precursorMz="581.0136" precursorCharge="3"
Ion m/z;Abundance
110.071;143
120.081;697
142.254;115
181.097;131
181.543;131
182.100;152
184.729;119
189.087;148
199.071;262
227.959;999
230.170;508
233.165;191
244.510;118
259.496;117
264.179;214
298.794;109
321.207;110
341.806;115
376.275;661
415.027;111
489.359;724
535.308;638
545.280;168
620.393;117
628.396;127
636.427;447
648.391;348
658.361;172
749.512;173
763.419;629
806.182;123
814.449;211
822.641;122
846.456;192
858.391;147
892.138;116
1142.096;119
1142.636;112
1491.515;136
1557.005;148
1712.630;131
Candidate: [+229.1629]-TFGLDTQLFLK[+229.1629] (very strong, 99%)
Mods: a TMT 6/10/11-plex tag on the N-terminus and a TMT 6/10/11-plex tag on K11
Calculated monoisotopic mass: 1740.0228 Da
Error: -2.2 ppm
Intensity explained: 50%
Cleavages seen: 7 of 10
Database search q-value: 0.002
Observed mass: 1740.019 Da
Fragment assignments: imm(F) at 120.081 | whole tag at 230.170 | y1+ at 376.275 | y2+ at 489.359 | b3+ at 535.308 | a4+ at 620.393 | y3+ at 636.427 | b4+ at 648.391 | y4+ at 749.512 | b5+ at 763.419 | b6-H2O+ at 846.456

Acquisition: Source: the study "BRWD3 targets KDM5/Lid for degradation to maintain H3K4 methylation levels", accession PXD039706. Taxon: Drosophila melanogaster. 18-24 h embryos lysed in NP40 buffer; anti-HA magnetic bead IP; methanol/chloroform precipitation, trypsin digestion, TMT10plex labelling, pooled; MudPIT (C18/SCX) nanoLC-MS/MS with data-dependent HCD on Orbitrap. Experimental condition: material: embryos; time: 18-24 h after egg laying; extract: anti-HA immunoprecipitation; mixed conditions: BRWD3-HA IP and Oregon-R control IP, 3 replicates each. Protease: trypsin. These are HCD spectra acquired on Orbitrap Fusion.